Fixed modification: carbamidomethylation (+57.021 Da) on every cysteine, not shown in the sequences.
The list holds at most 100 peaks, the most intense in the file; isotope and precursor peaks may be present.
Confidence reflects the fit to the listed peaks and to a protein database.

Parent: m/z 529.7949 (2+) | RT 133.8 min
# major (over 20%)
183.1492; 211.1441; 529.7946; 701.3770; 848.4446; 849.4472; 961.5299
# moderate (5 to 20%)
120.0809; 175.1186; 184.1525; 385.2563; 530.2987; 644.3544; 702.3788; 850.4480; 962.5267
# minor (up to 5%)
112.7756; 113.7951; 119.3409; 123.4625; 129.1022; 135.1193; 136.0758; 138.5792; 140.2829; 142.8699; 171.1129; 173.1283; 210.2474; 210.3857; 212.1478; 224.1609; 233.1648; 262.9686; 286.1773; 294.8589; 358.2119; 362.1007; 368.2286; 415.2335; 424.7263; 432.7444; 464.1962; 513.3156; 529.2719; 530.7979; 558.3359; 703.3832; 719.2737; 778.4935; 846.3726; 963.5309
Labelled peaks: imm(F) at 120.0809, y1 at 175.1186, a2 at 183.1492, a2 iso1 at 184.1525, b2 at 211.1441, b2 iso1 at 212.1478, b3 at 358.2119, y3-NH3 at 368.2286, y3 at 385.2563, b4 at 415.2335, y7²⁺ at 424.7263, internal FGMQ at 464.1962, y4 at 513.3156, precursor²⁺ at 529.7946, precursor²⁺ iso1 at 530.2987, precursor²⁺ iso2 at 530.7979, y5 at 644.3544, y6 at 701.3770, y6 iso1 at 702.3788, y6 iso2 at 703.3832, y7 at 848.4446, y7 iso1 at 849.4472, y7 iso2 at 850.4480, y8 at 961.5299, y8 iso1 at 962.5267, y8 iso2 at 963.5309
Putative peptide: PLFGMQPIR (confident)
PTMs: none | Molecular formula: C49H79N13O11S | Theoretical neutral mass: 1057.5743 Da | Error: +0.9 ppm | Explained intensity: 93% | Bonds covered: 7 of 8 | Source protein: Asparagine synthetase [glutamine-hydrolyzing] (ASNS, P08243) | Residues: 55-63 | Organism: Homo sapiens

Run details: Origin (species): Homo sapiens. SILAC-labelled rho0 and 143B.TK- cells mixed; proteome analysed unfractionated or pH-fractionated; peptides fractionated and TiO2-enriched for phosphopeptides; ubiquitin remnant enrichment; shotgun LC-MS/MS on Q Exactive. Experimental condition: material: cells; strain: 143B.TK- and its rho0 derivative (mixed); method: SILAC labelling, Q Exactive; silac mix: rho0 cells versus parental 143B.TK- cells. Which fragmentation method? HCD.